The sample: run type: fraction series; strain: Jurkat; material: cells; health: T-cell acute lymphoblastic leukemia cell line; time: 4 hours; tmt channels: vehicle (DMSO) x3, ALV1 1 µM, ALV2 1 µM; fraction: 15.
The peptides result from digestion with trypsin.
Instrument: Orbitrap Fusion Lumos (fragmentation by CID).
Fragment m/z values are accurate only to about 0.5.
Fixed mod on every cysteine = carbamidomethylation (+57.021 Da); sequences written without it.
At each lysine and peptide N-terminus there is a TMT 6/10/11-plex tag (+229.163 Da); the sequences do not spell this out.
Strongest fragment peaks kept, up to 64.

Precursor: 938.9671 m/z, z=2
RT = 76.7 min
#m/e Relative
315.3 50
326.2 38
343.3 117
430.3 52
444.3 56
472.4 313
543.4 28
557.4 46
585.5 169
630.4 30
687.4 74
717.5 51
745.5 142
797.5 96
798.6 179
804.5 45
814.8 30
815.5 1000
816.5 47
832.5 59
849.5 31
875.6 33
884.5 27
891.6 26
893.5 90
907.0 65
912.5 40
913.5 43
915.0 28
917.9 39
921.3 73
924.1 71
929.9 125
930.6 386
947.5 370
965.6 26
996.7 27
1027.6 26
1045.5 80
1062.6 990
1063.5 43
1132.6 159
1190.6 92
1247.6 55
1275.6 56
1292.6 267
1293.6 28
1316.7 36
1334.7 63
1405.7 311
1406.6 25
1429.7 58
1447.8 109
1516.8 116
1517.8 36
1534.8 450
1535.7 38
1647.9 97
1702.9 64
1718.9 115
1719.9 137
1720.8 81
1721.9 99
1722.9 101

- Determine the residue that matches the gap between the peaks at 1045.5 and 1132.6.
  The residue mass of serine (S) is 87.0, which matches the gap of 87.1.

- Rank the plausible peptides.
  LELCSDDQGSLSPAR (confidence 0.99)

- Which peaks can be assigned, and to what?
  430.3 -> y4, 543.4 -> y5, 630.4 -> y6, 687.4 -> y7, 815.5 -> y8, 930.6 -> y9, 1045.5 -> y10, 1132.6 -> y11, 1292.6 -> y12, 1405.7 -> y13, 1534.8 -> y14, 472.4 -> b2, 585.5 -> b3, 745.5 -> b4, 832.5 -> b5, 947.5 -> b6, 1062.6 -> b7, 1190.6 -> b8, 1247.6 -> b9, 1334.7 -> b10, 1447.8 -> b11, 1702.9 -> b14, 326.2 -> y3-17, 797.5 -> y8-18, 798.6 -> y8-17, 912.5 -> y9-18, 913.5 -> y9-17, 1027.6 -> y10-18, 1275.6 -> y12-17, 1316.7 -> b10-18, 1429.7 -> b11-18, 315.3 -> a1, 444.3 -> a2, 557.4 -> a3, 717.5 -> a4, 804.5 -> a5, 343.3 -> y3 or b1, 1516.8 -> b12-18 or y14-18, 929.9 -> precursor-18(2+), 816.5 -> y8 13C, 1063.5 -> b7 13C, 1293.6 -> y12 13C, 1406.6 -> y13 13C, 1535.7 -> y14 13C

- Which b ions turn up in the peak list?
  b2, b3, b4, b5, b6, b7, b8, b9, b10, b11 and b14.